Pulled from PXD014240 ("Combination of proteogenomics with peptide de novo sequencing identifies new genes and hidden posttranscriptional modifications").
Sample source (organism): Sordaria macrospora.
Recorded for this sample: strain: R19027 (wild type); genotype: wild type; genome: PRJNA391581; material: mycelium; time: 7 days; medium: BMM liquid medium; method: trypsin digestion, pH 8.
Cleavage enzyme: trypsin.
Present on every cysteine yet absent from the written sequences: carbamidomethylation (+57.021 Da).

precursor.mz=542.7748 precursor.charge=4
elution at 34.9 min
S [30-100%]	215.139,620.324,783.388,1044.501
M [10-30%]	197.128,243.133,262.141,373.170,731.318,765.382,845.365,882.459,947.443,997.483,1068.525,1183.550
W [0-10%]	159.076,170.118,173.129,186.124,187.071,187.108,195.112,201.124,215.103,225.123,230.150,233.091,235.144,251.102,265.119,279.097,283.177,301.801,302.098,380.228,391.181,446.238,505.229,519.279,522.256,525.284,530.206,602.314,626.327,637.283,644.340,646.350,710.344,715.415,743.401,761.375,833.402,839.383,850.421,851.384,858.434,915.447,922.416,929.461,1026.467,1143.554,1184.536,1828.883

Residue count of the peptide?
Residue count: 19.

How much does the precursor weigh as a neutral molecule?
In daltons, 2167.070, from (m/z − 1.00728) × 4.

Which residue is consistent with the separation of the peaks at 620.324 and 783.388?
With a residue mass of 163.063, tyrosine (Y) matches the gap of 163.064.

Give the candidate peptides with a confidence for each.
EIPPGKYTVDADVYTKEDK
Confidence: 0.99
Alternative assignments: none

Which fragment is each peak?
159.08 -> int(DA-CO) | 173.13 -> int(TV-CO) | 186.12 -> int(GK) | 187.07 -> int(DA) | 187.11 -> int(VD-CO) | 195.11 -> int(PP) | 201.12 -> int(TV) | 215.10 -> int(VD) | 215.14 -> a2 | 225.12 -> b2-H2O | 230.15 -> int(TK) | 243.13 -> b2 | 262.14 -> y2 | 265.12 -> int(YT) | 283.18 -> int(PGK) | 302.10 -> int(DAD) | 373.17 -> y3-H2O | 380.23 -> int(PPGK) | 391.18 -> y3 | 446.24 -> int(PGKY) | 519.28 -> y4 | 522.26 -> int(YTKE) | 602.31 -> y5-H2O | 620.32 -> y5 | 644.34 -> int(PPGKYT) | 765.38 -> y6-H2O | 783.39 -> y6 | 882.46 -> y7 | 997.48 -> y8 | 1068.53 -> y9 | 1183.55 -> y10 | 1828.88 -> y16

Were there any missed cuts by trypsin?
2, after K6 and K16.